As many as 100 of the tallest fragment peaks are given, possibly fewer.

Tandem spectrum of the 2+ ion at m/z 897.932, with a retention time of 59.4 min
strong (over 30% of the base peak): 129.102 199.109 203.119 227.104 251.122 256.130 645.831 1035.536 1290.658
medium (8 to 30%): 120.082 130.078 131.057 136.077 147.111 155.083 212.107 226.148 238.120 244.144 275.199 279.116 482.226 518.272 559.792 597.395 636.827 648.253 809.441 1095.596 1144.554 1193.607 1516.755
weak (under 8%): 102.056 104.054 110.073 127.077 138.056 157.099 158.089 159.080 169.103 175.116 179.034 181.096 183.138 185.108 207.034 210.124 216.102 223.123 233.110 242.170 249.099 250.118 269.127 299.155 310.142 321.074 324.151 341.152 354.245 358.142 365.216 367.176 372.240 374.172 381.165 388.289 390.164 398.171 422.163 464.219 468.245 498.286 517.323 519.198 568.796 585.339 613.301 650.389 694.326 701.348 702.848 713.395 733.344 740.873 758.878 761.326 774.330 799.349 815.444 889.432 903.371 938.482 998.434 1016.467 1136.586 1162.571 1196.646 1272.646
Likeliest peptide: FMPEPGTPEYEELKK (99%)
Modifications: none | Monoisotopic mass: 1793.8546 Da | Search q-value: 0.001 | Observed mass: 1793.849 Da | Order not fixed by the main ion series: F1-M2, P3-E4, Y10-E12, L13-K14
Fragment annotation: {"imm. E": 102.056, "imm. M": 104.054, "imm. F": 120.082, "y1-H2O": 129.102, "imm. Y": 136.077, "y1": 147.111, "internal-PGT-H2O": 238.120, "a2": 251.122, "internal-PGT": 256.130, "b2": 279.116, "internal-MPE": 358.142, "y3": 388.289, "internal-PEY": 390.164, "internal-PEPGT": 482.226, "y8++": 518.272, "y9-H2O++": 559.792, "y9++": 568.796, "y11-H2O++": 636.827, "y11++": 645.831, "internal-PEYEE": 648.253, "y12-H2O++": 701.348, "y13++": 758.878, "y6": 809.441, "y7": 938.482, "y8": 1035.536, "y9": 1136.586, "y10": 1193.607, "y11-H2O": 1272.646, "y11": 1290.658, "y13": 1516.755}

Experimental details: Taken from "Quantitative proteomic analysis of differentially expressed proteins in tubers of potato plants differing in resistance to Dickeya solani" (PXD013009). Sample from Solanum tuberosum. Sample details: material: tuber tissue. The digestion used trypsin. MS instrument: Q Exactive.